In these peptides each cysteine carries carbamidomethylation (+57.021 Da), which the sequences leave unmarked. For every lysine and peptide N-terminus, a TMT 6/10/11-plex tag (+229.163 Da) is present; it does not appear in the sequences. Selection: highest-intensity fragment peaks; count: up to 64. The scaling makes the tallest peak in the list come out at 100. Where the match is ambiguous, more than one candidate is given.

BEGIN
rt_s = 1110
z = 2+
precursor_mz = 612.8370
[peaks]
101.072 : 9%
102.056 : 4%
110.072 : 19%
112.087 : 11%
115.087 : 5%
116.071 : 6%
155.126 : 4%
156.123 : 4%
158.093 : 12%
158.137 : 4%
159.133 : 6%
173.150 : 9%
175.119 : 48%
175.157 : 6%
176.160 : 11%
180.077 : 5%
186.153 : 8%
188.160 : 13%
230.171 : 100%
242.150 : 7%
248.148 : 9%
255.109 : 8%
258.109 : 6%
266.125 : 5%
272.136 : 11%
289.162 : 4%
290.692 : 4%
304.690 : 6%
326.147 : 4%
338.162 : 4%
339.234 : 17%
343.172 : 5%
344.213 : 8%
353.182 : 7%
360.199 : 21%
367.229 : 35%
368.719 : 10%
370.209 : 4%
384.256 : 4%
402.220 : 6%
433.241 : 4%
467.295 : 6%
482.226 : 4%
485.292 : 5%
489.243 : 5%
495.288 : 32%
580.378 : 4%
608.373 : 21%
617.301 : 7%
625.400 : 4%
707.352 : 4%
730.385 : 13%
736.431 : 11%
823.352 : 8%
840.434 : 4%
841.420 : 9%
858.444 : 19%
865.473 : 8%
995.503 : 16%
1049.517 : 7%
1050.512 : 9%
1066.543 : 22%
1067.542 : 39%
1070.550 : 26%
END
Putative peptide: HQLQEANR
Estimated probability: 0.99
Modifications: only the fixed ones; Chemical formula: C48[13C]4H86N17[15N]O16; Precursor error: +1.7 ppm; Bond coverage: 7 of 7; From protein: Clustered mitochondria protein homolog (Cluh, Q5SW19); Taxon: Mus musculus; Neutral mass: 1223.659 Da
Peak identities: 175.119 y1 | 289.162 y2 | 360.199 y3 | 489.243 y4 | 617.301 y5 | 730.385 y6 | 858.444 y7 | 367.229 b1 | 495.288 b2 | 608.373 b3 | 736.431 b4 | 368.719 b4 2+ | 865.473 b5 | 433.241 b5 2+ | 158.093 y1-NH3 | 272.136 y2-NH3 | 343.172 y3-NH3 | 840.434 y7-H2O | 841.420 y7-NH3 | 339.234 a1 | 467.295 a2 | 580.378 a3 | 242.150 QL internal | 258.109 QE internal | 370.209 QLQ internal | 101.072 Q immonium | 102.056 E immonium | 110.072 H immonium | 112.087 R-NH3 immonium | 230.171 tag ion

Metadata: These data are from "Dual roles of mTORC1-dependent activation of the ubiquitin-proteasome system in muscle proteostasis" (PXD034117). The sample was sourced from Mus musculus. Sample details: material: skeletal muscle. Peptides were produced with trypsin as the protease. Acquired on Q Exactive HF.